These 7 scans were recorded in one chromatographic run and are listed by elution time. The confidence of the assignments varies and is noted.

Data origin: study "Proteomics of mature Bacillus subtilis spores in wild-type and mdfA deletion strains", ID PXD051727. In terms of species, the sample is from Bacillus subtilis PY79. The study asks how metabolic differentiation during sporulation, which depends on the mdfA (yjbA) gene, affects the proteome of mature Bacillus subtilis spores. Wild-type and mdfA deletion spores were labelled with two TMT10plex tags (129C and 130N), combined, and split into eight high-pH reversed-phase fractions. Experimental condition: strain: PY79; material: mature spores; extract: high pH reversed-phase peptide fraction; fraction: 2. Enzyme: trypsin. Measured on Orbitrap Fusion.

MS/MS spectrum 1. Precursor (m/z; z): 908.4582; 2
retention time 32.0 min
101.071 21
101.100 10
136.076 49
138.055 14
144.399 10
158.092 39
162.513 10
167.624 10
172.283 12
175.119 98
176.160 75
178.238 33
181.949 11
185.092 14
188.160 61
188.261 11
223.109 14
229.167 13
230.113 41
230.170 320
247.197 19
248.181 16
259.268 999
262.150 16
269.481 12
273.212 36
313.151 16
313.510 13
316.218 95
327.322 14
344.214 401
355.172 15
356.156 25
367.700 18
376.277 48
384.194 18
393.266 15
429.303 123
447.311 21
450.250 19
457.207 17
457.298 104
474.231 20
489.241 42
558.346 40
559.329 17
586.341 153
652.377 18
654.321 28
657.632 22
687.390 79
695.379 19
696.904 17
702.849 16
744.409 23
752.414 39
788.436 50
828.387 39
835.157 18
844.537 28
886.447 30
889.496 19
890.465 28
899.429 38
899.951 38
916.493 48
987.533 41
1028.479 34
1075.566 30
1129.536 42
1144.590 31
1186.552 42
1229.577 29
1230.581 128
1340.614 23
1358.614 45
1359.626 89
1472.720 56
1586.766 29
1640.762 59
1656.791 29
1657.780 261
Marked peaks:
m/z 101.071: immonium Q
m/z 136.076: immonium Y
m/z 158.092: y1-NH3
m/z 175.119: y1
m/z 230.170: cleaved tag
m/z 262.150: y2
m/z 316.218: a1
m/z 344.214: b1
m/z 429.303: a2
m/z 457.298: b2
m/z 474.231: y4-NH3
m/z 558.346: a3
m/z 586.341: b3
m/z 654.321: y5
m/z 687.390: b4
m/z 788.436: b5
m/z 828.387: y7
m/z 899.429: y8
m/z 916.493: b6
m/z 987.533: b7
m/z 1229.577: y11
m/z 1230.581: y11 M+1
m/z 1340.614: y12-H2O
m/z 1358.614: y12
m/z 1359.626: y12 M+1
Proposed peptide: [+229.1629]-NIETTQASSYTQSR picked at isotope +1
Confidence: 99%
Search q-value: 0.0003

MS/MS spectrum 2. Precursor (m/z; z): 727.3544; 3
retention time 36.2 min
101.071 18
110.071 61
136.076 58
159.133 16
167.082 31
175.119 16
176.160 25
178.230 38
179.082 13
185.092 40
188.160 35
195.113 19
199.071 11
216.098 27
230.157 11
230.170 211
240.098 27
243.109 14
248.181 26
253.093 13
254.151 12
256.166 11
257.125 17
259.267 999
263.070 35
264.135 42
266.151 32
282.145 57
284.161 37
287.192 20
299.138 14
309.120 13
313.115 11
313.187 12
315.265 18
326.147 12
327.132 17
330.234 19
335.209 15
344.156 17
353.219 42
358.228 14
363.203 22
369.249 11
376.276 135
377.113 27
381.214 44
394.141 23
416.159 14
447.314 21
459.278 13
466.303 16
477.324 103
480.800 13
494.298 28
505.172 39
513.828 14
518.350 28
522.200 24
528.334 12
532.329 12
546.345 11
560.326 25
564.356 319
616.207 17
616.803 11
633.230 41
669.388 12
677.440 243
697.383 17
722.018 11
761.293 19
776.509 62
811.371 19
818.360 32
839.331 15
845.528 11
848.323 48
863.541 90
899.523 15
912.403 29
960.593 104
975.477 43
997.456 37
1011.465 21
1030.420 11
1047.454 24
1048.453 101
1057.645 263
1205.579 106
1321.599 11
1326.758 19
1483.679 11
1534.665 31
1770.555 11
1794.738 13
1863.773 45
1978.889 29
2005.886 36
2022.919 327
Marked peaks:
m/z 110.071: immonium H
m/z 136.076: immonium Y
m/z 230.170: cleaved tag
m/z 287.192: b1
m/z 330.234: a2
m/z 358.228: b2
m/z 376.276: y1
m/z 447.314: y2
m/z 459.278: b3
m/z 518.350: y3
m/z 532.329: a4
m/z 560.326: b4
m/z 669.388: a5
m/z 697.383: b5
m/z 975.477: b7
m/z 1205.579: y8
m/z 1483.679: y10
Proposed peptide: [+229.1629]-GATTHYDYVC[+57.0215]NEAAK[+229.1629] with a sodium ion in place of a proton (+21.982 Da); the site is not settled
Confidence: 40%

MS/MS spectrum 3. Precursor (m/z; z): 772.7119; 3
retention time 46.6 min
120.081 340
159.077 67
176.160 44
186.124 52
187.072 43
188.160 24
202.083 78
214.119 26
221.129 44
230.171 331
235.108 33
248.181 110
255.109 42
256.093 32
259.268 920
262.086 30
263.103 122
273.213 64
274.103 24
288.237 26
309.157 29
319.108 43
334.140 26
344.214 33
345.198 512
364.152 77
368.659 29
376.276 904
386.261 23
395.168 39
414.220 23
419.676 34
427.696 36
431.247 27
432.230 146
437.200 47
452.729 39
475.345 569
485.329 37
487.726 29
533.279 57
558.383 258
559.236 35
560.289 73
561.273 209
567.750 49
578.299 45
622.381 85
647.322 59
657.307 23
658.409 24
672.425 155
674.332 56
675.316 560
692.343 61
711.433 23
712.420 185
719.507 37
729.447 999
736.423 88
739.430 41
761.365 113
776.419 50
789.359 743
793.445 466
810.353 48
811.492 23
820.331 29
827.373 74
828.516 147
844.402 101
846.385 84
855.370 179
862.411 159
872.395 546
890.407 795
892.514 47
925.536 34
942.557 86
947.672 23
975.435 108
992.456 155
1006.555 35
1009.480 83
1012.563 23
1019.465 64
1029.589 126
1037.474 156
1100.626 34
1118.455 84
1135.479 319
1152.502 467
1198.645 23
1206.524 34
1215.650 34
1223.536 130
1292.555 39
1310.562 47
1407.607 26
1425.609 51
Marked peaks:
m/z 120.081: immonium F
m/z 159.077: int AS
m/z 186.124: int NV-CO
m/z 187.072: int DA
m/z 202.083: int SN
m/z 214.119: int NV
m/z 230.171: cleaved tag
m/z 235.108: int FD-CO
m/z 256.093: int DAS-H2O
m/z 262.086: int NM[+15.9949]
m/z 263.103: int FD
m/z 274.103: int DAS
m/z 319.108: int GNM[+15.9949]
m/z 334.140: int FDA
m/z 345.198: b1
m/z 364.152: int TFD
m/z 376.276: y1
m/z 414.220: b2-H2O
m/z 432.230: b2
m/z 475.345: y2
m/z 533.279: a3
m/z 558.383: y3-CH4SO
m/z 561.273: b3
m/z 622.381: y3
m/z 647.322: a4
m/z 657.307: b4-H2O
m/z 672.425: y4-CH4SO
m/z 675.316: b4
m/z 729.447: y5-CH4SO
m/z 736.423: y4
m/z 761.365: a5
m/z 776.419: y5-NH3
m/z 789.359: b5
m/z 793.445: y5
m/z 828.516: y6-CH4SO
m/z 862.411: a6
m/z 872.395: b6-H2O
m/z 890.407: b6
m/z 892.514: y6
m/z 942.557: y7-CH4SO
m/z 1006.555: y7
m/z 1009.480: a7
m/z 1019.465: b7-H2O
m/z 1029.589: y8-CH4SO
m/z 1037.474: b7
m/z 1100.626: y9-CH4SO
m/z 1135.479: b8-NH3
m/z 1152.502: b8
m/z 1206.524: b9-NH3
m/z 1215.650: y10-CH4SO
m/z 1223.536: b9
m/z 1292.555: b10-H2O
m/z 1310.562: b10
Proposed peptide: [+229.1629]-N[+0.9840]SENNTFDASNVGNM[+15.9949]VK[+229.1629]
Confidence: 95%
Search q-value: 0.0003

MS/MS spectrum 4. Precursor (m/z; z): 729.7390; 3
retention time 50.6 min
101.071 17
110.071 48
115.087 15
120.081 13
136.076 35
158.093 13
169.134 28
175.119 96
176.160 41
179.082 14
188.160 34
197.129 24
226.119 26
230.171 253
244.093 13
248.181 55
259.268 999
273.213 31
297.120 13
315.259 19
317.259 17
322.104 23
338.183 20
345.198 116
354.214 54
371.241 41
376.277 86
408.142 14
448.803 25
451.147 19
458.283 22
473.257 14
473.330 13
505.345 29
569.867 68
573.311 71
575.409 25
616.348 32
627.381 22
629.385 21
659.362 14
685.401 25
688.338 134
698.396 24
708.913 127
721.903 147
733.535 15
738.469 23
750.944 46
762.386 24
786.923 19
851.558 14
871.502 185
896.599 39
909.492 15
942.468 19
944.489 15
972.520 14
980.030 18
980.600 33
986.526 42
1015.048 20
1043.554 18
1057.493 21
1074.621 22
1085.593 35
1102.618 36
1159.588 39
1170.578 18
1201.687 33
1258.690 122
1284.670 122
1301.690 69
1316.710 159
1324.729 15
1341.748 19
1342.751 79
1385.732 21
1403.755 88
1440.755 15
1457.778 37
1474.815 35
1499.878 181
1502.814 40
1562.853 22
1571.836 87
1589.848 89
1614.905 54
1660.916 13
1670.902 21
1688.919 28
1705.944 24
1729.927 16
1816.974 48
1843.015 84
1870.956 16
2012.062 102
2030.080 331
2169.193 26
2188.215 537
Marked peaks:
m/z 101.071: immonium Q
m/z 158.093: y1-NH3
m/z 175.119: y1
m/z 230.171: cleaved tag
m/z 345.198: b1
m/z 354.214: y3-NH3
m/z 371.241: y3
m/z 458.283: b2
m/z 573.311: b3
m/z 629.385: int DGK[+229.1629]V
m/z 685.401: y6
m/z 688.338: b4
m/z 871.502: y8
m/z 986.526: y9
m/z 1074.621: a6
m/z 1085.593: y10
m/z 1102.618: b6
m/z 1201.687: b7
m/z 1316.710: b8
m/z 1385.732: b9-H2O
m/z 1403.755: b9
m/z 1474.815: a10
m/z 1499.878: y12
m/z 1502.814: b10
m/z 1571.836: b11-H2O
m/z 1589.848: b11
m/z 1614.905: y13
m/z 1660.916: a12
m/z 1670.902: b12-H2O
m/z 1688.919: b12
m/z 1729.927: y14
m/z 1816.974: b13
m/z 1843.015: y15
Proposed peptide: [+229.1629]-N[+0.9840]LDDGK[+229.1629]VDSVSVQPVR
Confidence: 99%
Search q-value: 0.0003

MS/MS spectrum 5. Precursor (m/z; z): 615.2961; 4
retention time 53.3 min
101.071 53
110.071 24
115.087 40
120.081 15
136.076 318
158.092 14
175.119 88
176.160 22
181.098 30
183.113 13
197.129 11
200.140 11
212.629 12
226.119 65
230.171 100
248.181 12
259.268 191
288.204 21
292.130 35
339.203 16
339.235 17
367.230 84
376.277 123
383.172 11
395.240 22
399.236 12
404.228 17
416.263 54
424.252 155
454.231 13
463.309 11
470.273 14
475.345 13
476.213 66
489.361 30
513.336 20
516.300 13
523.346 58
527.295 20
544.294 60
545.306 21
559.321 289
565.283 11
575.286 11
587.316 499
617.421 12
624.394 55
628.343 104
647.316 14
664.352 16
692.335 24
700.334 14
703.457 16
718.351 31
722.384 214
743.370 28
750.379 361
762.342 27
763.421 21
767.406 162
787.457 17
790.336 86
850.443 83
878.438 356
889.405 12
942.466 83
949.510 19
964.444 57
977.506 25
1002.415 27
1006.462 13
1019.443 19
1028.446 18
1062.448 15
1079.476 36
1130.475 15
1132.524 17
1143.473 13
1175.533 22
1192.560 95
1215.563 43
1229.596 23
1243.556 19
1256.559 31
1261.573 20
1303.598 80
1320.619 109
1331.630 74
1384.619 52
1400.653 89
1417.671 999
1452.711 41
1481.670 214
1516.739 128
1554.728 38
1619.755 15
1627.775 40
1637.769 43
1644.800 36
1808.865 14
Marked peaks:
m/z 101.071: immonium Q
m/z 110.071: immonium H
m/z 136.076: immonium Y
m/z 158.092: y1-NH3
m/z 175.119: y1
m/z 197.129: int VP
m/z 212.629: b2 2+
m/z 226.119: int PQ
m/z 230.171: cleaved tag
m/z 288.204: y2
m/z 292.130: int YQ
m/z 339.203: int PQL
m/z 339.235: a1
m/z 367.230: b1
m/z 399.236: y3-NH3
m/z 416.263: y3
m/z 424.252: b2
m/z 476.213: int PQLD[+21.9819]
m/z 527.295: y4-H2O
m/z 545.306: y4
m/z 559.321: a3
m/z 587.316: b3
m/z 628.343: y5-CH4SO
m/z 692.335: y5
m/z 718.351: b10-NH3 2+
m/z 722.384: a4
m/z 743.370: y6-CH4SO
m/z 750.379: b4
m/z 790.336: y6-NH3
m/z 850.443: a5
m/z 878.438: b5
m/z 942.466: y8-CH4SO
m/z 949.510: a6
m/z 977.506: b6
m/z 1006.462: y8
m/z 1079.476: y9-CH4SO
m/z 1143.473: y9
m/z 1192.560: y10-CH4SO
m/z 1229.596: prec 2+
m/z 1256.559: y10
m/z 1320.619: y11-CH4SO
m/z 1384.619: y11
m/z 1417.671: y12-CH4SO
m/z 1452.711: b10
m/z 1481.670: y12
m/z 1516.739: y13-CH4SO
m/z 1644.800: y14-CH4SO
Proposed peptide: [+229.1629]-HGYYQVPQLDAQDM[+15.9949]EQLR with a sodium ion in place of a proton (+21.982 Da) (unlocalised)
Confidence: 90%

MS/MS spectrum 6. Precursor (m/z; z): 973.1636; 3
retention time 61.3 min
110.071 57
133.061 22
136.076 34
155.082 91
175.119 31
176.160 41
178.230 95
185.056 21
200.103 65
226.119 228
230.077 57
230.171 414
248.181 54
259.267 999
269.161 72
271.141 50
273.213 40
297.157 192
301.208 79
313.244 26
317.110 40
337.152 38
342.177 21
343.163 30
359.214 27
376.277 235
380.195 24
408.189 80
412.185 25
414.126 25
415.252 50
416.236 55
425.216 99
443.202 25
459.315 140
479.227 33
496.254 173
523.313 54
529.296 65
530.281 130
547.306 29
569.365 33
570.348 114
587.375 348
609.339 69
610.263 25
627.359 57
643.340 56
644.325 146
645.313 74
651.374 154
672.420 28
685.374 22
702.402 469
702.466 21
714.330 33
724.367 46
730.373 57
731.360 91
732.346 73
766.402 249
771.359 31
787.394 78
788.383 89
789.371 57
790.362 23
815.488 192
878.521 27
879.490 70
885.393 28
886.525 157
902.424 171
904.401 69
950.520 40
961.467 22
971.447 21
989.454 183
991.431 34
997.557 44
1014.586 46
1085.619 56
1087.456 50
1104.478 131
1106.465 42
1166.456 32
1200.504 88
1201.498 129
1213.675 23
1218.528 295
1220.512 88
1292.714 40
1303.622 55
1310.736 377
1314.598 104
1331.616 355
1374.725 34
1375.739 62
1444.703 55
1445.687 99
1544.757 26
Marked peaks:
m/z 200.103: int GAA
m/z 226.119: int PGA
m/z 230.171: cleaved tag
m/z 271.141: int AAQ
m/z 273.213: a1
m/z 297.157: int PGAA
m/z 301.208: b1
m/z 317.110: int NSN[+0.9840]
m/z 342.177: int AAQA
m/z 343.163: int N[+0.9840]NL
m/z 376.277: y1
m/z 416.236: b2
m/z 425.216: int PGAAQ
m/z 459.315: y2-CH4SO
m/z 496.254: int PGAAQA
m/z 523.313: y2
m/z 530.281: b3
m/z 587.375: y3-CH4SO
m/z 644.325: b4
m/z 651.374: y3
m/z 702.402: y4-CH4SO
m/z 714.330: b5-NH3
m/z 731.360: b5
m/z 766.402: y4
m/z 771.359: b6-NH3
m/z 788.383: b6
m/z 815.488: y5-CH4SO
m/z 879.490: y5
m/z 885.393: b7-NH3
m/z 886.525: y6-CH4SO
m/z 902.424: b7
m/z 950.520: y6
m/z 971.447: b8-H2O
m/z 989.454: b8
m/z 1014.586: y7-CH4SO
m/z 1085.619: y8-CH4SO
m/z 1087.456: b9-NH3
m/z 1104.478: b9
m/z 1200.504: b10-H2O
m/z 1201.498: b10-NH3
m/z 1213.675: y10-CH4SO
m/z 1218.528: b10
m/z 1303.622: a11
m/z 1310.736: y11-CH4SO
m/z 1314.598: b11-NH3
m/z 1331.616: b11
m/z 1374.725: y11
m/z 1444.703: b12
Proposed peptide: [+229.1629]-AN[+0.9840]NNSGNSN[+0.9840]NLLVPGAAQAIDQM[+15.9949]K[+229.1629]
Confidence: 45%
Competing matches: [+229.1629]-ANN[+0.9840]NSGNSN[+0.9840]NLLVPGAAQAIDQM[+15.9949]K[+229.1629] (prob. 40%); [+229.1629]-ANNN[+0.9840]SGNSN[+0.9840]NLLVPGAAQAIDQM[+15.9949]K[+229.1629] (prob. 10%)
Too few site-determining ions to place the modification firmly.

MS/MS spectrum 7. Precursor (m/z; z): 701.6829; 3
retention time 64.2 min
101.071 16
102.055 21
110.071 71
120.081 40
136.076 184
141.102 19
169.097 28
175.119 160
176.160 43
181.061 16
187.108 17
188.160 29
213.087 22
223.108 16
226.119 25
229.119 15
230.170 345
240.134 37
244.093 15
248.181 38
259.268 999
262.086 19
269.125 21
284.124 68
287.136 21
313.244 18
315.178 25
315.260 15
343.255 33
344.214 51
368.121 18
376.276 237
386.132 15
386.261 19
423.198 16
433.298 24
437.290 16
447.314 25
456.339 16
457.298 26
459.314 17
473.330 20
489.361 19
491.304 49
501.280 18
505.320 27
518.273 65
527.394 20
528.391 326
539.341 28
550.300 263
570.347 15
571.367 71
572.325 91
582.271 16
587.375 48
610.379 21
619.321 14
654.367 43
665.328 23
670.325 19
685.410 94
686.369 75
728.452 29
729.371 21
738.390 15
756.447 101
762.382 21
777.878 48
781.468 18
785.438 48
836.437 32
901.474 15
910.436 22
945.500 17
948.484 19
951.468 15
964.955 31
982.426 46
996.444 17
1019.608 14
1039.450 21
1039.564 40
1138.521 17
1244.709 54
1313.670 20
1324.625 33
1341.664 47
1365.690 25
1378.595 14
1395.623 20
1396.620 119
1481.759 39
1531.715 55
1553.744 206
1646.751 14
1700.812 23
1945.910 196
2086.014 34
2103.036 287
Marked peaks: no assignments
Proposed peptide: unidentified